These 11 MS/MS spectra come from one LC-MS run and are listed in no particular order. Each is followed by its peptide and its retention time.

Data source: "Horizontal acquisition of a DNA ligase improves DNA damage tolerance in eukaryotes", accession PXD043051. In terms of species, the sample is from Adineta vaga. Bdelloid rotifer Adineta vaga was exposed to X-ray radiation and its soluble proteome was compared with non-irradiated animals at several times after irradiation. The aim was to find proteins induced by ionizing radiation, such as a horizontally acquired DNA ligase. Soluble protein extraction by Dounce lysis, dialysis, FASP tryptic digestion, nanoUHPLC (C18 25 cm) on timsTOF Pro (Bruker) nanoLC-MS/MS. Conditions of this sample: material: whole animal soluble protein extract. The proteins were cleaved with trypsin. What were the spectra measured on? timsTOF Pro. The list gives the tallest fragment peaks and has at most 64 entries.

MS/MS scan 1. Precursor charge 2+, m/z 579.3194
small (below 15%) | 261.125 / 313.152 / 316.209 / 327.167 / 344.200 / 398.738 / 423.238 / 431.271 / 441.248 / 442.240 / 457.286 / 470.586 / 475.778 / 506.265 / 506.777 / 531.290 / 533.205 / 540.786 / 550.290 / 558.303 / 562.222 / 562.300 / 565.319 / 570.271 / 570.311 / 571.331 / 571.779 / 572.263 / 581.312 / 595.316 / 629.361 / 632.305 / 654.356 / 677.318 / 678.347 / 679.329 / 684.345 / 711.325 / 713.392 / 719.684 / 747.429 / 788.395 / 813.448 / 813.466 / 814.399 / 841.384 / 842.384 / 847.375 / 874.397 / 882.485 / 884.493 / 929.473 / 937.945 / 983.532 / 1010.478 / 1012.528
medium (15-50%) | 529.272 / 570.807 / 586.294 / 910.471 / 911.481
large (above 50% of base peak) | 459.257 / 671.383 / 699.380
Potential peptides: {"RLSGDGLPNTK": 0.95}
Ion assignments:
- internal PNT, 313.152
- y4-18, 441.248
- y4, 459.257
- b10^2, 506.265
- b5, 529.272
- a6, 558.303
- precursor-18^2, 570.311
- precursor-17^2, 570.807
- b6, 586.294
- y6, 629.361
- a7, 671.383
- b7, 699.380
- a9, 882.485
- b9, 910.471
RT (min): 12.2

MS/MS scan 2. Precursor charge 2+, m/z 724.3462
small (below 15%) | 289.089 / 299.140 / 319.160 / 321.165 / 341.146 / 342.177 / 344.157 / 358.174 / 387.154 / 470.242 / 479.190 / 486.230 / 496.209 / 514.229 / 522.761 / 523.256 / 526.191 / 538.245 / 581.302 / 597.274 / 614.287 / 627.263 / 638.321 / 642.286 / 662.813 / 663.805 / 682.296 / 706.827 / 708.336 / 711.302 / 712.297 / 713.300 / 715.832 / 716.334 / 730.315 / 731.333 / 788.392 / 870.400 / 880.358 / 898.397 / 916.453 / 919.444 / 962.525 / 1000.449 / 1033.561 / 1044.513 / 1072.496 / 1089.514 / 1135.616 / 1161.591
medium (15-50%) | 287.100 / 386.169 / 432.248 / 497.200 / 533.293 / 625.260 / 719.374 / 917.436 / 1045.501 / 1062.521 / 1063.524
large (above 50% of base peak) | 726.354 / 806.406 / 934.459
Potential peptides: {"DGNVQQSWTIDGK": 0.99}
Ion assignments:
- b3, 287.100
- y3, 319.160
- internal NVQ, 342.177
- internal QQS, 344.157
- a4, 358.174
- b4, 386.169
- y4, 432.248
- a5, 486.230
- b5-18, 496.209
- b5-17, 497.200
- b5, 514.229
- y9-18^2, 522.761
- y9-17^2, 523.256
- y5, 533.293
- y10^2, 581.302
- a6, 614.287
- b6-17, 625.260
- y11^2, 638.321
- b6, 642.286
- b7-18, 711.302
- b7-17, 712.297
- precursor-17^2, 715.832
- y6, 719.374
- y7-18, 788.392
- y7, 806.406
- y8-18, 916.453
- y8-17, 917.436
- y8, 934.459
- y9-18, 1044.513
- y9-17, 1045.501
- y9, 1062.521
- y9 isotope, 1063.524
- y10, 1161.591
RT (min): 40.5

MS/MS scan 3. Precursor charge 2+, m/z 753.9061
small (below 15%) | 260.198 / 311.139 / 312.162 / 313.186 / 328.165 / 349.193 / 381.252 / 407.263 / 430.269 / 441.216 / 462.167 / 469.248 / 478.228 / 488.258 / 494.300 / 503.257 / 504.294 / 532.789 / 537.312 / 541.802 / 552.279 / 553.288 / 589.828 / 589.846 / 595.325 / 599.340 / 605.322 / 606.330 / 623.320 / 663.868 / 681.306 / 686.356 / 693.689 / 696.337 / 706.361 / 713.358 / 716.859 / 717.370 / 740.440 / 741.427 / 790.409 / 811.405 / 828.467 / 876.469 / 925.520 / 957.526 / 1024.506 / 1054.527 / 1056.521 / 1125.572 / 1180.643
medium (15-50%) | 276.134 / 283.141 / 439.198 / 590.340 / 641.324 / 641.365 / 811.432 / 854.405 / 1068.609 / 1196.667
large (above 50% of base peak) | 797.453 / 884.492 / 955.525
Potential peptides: {"YFQLASGVFSFLK": 0.99}
Ion assignments:
- y2, 260.198
- internal FQ, 276.134
- a2, 283.141
- b2, 311.139
- internal QLA, 313.186
- y3, 407.263
- b3, 439.198
- y4, 494.300
- b4, 552.279
- y11-18^2, 589.828
- a5, 595.325
- b5, 623.320
- y5, 641.365
- y12-17^2, 663.868
- y6, 740.440
- y7, 797.453
- y8, 884.492
- y9, 955.525
- y10, 1068.609
- y11, 1196.667
RT (min): 92.1

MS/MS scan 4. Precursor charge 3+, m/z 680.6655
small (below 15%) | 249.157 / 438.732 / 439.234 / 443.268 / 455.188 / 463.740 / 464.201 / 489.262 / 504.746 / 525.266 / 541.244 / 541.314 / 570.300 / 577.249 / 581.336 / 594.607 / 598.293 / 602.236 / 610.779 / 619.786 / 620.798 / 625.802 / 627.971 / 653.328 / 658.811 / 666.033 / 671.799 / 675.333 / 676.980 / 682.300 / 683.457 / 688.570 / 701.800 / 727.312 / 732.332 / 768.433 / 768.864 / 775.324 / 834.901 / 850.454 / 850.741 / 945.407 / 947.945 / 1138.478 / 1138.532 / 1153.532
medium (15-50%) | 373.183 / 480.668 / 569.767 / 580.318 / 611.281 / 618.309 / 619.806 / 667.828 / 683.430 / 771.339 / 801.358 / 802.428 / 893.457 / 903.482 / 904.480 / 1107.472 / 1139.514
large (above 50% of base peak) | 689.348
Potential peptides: {"IYRFPTDDETLAEDNLK": 0.99}
Ion assignments:
- a2, 249.157
- y4, 489.262
- b8^2, 504.746
- b4, 580.318
- b10-18^2, 610.779
- b10-17^2, 611.281
- y5, 618.309
- b10^2, 619.786
- b11-17^2, 667.828
- y6, 689.348
- y7, 802.428
- b7, 893.457
- y8, 903.482
RT (min): 55.8

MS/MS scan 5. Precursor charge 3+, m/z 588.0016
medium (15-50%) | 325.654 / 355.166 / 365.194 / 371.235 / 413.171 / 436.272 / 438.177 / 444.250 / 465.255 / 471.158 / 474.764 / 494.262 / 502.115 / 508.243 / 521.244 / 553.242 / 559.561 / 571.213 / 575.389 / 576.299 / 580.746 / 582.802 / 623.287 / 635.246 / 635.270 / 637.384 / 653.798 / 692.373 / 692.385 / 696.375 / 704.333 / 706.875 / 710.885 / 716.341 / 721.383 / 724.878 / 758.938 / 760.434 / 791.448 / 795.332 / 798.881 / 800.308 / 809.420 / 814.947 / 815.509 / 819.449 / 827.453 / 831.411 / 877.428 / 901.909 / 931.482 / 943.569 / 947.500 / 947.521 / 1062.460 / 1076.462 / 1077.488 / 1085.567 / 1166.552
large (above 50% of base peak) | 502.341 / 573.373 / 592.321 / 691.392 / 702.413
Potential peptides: {"VQQHVVQQLEALLTR": 0.99}
Ion assignments:
- internal QHV, 365.194
- y3-18, 371.235
- b8-18^2, 465.255
- y4, 502.341
- y5, 573.373
- b5, 592.321
- b6, 691.392
- y6, 702.413
- y13-18^2, 758.938
- y7, 815.509
- b7, 819.449
- y8, 943.569
- b8, 947.500
RT (min): 71.0

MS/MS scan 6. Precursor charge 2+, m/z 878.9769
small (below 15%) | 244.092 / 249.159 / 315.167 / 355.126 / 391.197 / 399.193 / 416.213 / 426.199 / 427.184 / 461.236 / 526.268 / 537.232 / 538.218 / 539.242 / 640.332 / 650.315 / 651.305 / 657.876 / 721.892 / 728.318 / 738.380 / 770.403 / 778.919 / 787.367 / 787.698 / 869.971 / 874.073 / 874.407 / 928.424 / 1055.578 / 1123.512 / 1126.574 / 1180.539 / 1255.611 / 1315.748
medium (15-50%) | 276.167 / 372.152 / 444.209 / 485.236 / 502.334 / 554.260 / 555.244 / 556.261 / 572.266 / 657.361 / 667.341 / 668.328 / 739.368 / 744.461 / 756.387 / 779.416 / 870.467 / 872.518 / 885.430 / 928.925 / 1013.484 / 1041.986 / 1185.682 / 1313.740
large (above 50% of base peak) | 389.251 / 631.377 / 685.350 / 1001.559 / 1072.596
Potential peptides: {"SLNEQLAEQIEIITR": 0.99}
Ion assignments:
- internal NE, 244.092
- y2, 276.167
- b3, 315.167
- internal NEQ, 372.152
- y3, 389.251
- a4, 416.213
- b4-18, 426.199
- b4-17, 427.184
- b4, 444.209
- internal LNEQ, 485.236
- y4, 502.334
- b5-18, 554.260
- b5-17, 555.244
- b5, 572.266
- y5, 631.377
- b6-18, 667.341
- b6-17, 668.328
- b6, 685.350
- y12^2, 721.892
- b7-18, 738.380
- b7-17, 739.368
- y6, 744.461
- b7, 756.387
- y13-17^2, 770.403
- y13^2, 778.919
- y13^2 isotope, 779.416
- precursor-18^2, 869.971
- precursor-17^2, 870.467
- y7, 872.518
- b8, 885.430
- y8, 1001.559
- b9, 1013.484
- y9-17, 1055.578
- y9, 1072.596
- b10, 1126.574
- y10, 1185.682
- b11, 1255.611
- y11, 1313.740
RT (min): 79.0

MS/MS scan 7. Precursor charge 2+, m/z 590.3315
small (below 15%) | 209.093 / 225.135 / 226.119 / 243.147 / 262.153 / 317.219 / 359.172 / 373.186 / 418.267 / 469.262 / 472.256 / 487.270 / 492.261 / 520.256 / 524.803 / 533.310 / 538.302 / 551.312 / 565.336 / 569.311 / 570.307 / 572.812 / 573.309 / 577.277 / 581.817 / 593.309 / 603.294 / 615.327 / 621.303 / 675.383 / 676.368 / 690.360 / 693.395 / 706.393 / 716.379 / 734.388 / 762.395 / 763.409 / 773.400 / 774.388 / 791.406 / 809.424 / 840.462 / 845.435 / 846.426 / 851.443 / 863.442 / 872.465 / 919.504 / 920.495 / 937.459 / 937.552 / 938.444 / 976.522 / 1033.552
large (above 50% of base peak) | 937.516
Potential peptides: {"NKPFQFTLGK": 0.99}
Ion assignments:
- b2-18, 225.135
- b2-17, 226.119
- b2, 243.147
- y3, 317.219
- b6-17^2, 373.186
- y4, 418.267
- y8^2, 469.262
- b4, 487.270
- internal PFQF, 520.256
- y9^2, 533.310
- y5, 565.336
- precursor-17^2, 581.817
- b5, 615.327
- internal PFQFT, 621.303
- y6-18, 675.383
- y6-17, 676.368
- y6, 693.395
- internal PFQFTL, 734.388
- b6, 762.395
- y7, 840.462
- b7-18, 845.435
- b7, 863.442
- y8-18, 919.504
- y8-17, 920.495
- y8, 937.516
- b8, 976.522
- b9, 1033.552
RT (min): 36.7

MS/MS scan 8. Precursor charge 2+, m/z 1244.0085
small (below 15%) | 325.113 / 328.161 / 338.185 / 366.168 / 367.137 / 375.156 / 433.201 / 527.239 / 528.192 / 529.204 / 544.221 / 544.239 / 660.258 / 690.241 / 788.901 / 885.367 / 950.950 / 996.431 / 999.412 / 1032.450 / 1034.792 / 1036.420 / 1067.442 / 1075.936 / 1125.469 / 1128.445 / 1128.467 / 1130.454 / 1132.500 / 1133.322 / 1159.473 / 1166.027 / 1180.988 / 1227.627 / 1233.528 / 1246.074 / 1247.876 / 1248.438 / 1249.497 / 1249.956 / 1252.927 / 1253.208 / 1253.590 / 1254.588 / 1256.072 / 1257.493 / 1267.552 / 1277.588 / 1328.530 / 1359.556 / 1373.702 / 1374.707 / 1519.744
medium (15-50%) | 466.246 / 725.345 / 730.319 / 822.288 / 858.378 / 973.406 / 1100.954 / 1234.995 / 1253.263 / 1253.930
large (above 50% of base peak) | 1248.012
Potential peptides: {"SEAQQWQDWAEENC(+57.02)C(+57.02)VQYR": 0.99}
Ion assignments:
- internal AQQ, 328.161
- y2, 338.185
- y3, 466.246
- b5, 544.239
- y5, 725.345
- b6, 730.319
- b7, 858.378
- y6, 885.367
- b8, 973.406
- y7, 999.412
- y15^2, 1036.420
- y8, 1128.467
- b9, 1159.473
- precursor-18^2, 1234.995
- y9, 1257.493
- y10, 1328.530
- b11, 1359.556
RT (min): 60.4

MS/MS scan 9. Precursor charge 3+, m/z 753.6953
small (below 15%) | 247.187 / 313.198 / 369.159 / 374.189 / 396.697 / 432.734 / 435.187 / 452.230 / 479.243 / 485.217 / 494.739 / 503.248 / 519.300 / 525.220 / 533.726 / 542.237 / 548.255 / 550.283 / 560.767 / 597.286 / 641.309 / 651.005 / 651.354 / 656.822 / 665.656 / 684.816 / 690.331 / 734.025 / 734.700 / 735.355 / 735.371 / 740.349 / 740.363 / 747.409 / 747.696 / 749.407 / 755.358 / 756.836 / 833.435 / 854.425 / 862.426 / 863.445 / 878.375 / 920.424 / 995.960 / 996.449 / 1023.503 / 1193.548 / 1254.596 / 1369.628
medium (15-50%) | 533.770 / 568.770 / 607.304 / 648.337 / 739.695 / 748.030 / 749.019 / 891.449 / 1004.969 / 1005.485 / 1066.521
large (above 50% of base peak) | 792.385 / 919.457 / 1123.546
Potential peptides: {"IHPMAGQGVNMGFGDVEC(+57.02)LVK": 0.99}
Ion assignments:
- b8^2, 396.697
- b4, 479.243
- internal PMAGQ, 485.217
- b10-17^2, 494.739
- b10^2, 503.248
- y4, 519.300
- y9^2, 533.770
- internal PMAGQG, 542.237
- b5, 550.283
- b11^2, 568.770
- b12^2, 597.286
- b6, 607.304
- y5, 648.337
- y12^2, 684.816
- b14-18^2, 690.331
- b7, 735.355
- y6, 747.409
- precursor-18^3, 747.696
- precursor-17^3, 748.030
- b15^2, 756.836
- b8, 792.385
- y7, 862.426
- b9, 891.449
- y8, 919.457
- y19-18^2, 995.960
- y19-17^2, 996.449
- y19^2, 1004.969
- b10, 1005.485
- y9, 1066.521
- y10, 1123.546
- b12, 1193.548
- y11, 1254.596
RT (min): 68.5

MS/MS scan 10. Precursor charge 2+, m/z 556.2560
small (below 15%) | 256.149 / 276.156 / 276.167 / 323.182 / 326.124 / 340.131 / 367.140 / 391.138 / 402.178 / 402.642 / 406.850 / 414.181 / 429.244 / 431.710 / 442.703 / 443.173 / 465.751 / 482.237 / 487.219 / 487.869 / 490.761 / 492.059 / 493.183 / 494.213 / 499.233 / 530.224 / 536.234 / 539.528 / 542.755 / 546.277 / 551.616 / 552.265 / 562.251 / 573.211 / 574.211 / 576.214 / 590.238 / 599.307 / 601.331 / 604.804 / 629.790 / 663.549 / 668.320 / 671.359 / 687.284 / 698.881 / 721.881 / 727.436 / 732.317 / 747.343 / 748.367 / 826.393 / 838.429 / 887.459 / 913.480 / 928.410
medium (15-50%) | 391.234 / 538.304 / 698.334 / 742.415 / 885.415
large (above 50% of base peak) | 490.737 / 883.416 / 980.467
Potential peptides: {"MPGQC(+57.02)FPFK": 0.99}
Ion assignments:
- y3, 391.234
- b4, 414.181
- internal PGQC(+57.02), 443.173
- y8^2, 490.737
- y4, 538.304
- b5, 574.211
- internal PGQC(+57.02)F, 590.238
- y5, 698.334
- y6, 826.393
- y7, 883.416
- y8, 980.467
RT (min): 44.7

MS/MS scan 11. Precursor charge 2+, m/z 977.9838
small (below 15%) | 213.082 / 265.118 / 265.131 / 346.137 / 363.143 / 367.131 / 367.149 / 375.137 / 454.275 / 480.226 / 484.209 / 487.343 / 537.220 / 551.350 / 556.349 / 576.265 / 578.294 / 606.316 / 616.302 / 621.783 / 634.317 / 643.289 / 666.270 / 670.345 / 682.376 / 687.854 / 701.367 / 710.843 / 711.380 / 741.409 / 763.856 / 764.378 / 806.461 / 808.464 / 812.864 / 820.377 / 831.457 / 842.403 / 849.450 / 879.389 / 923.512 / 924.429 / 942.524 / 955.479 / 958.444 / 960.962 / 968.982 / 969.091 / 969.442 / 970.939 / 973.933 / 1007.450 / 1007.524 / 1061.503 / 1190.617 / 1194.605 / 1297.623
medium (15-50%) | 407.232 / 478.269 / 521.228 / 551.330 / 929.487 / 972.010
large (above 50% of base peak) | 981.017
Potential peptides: {"EYIDLMNQVSQGVAPYK": 0.99}
Ion assignments:
- a2, 265.118
- y3, 407.232
- y4, 478.269
- b4, 521.228
- a5, 606.316
- b5-18, 616.302
- b5, 634.317
- y8-18, 831.457
- y8, 849.450
- b7, 879.389
- precursor-18^2, 968.982
- b8, 1007.450
- y11, 1190.617
RT (min): 74.5